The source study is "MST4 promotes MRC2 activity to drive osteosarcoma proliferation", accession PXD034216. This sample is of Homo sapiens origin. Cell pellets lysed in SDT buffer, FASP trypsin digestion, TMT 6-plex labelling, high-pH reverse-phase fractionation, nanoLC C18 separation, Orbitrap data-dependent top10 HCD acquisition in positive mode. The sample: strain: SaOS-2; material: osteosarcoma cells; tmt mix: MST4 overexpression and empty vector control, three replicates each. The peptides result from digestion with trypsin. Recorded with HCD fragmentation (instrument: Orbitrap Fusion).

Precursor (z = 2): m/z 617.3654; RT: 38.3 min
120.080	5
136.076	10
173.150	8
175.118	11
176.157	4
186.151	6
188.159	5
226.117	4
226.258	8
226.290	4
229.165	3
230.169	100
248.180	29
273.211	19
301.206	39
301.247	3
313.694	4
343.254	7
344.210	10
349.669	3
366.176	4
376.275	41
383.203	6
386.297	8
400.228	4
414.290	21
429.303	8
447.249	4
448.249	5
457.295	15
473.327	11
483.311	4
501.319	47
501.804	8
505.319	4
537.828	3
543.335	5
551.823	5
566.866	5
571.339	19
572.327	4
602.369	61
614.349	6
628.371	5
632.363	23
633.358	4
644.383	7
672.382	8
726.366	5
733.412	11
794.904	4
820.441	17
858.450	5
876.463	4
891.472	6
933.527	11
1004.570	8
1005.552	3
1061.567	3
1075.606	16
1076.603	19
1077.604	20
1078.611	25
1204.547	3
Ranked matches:
1) (tmt)-ALSMPEK(tmt) (prob. 99%)
Mods: a TMT 6/10/11-plex tag on the N-terminus and a TMT 6/10/11-plex tag on K7
Molecular formula: C49[13C]8H98N10[15N]2O15S
Precursor error: -3.4 ppm
Intensity explained: 55%
Cleavages seen: 6 of 6
Organism: Homo sapiens
Residues whose order the peaks leave open: none
Peak assignments:
m/z 230.169: whole tag
m/z 273.211: a1
m/z 301.206: b1
m/z 376.275: y1
m/z 386.297: a2
m/z 414.290: b2
m/z 473.327: a3
m/z 483.311: b3-H2O
m/z 501.319: b3
m/z 505.319: y2
m/z 602.369: y3
m/z 614.349: b4-H2O
m/z 632.363: b4
m/z 733.412: y4
m/z 820.441: y5
m/z 858.450: b6
m/z 933.527: y6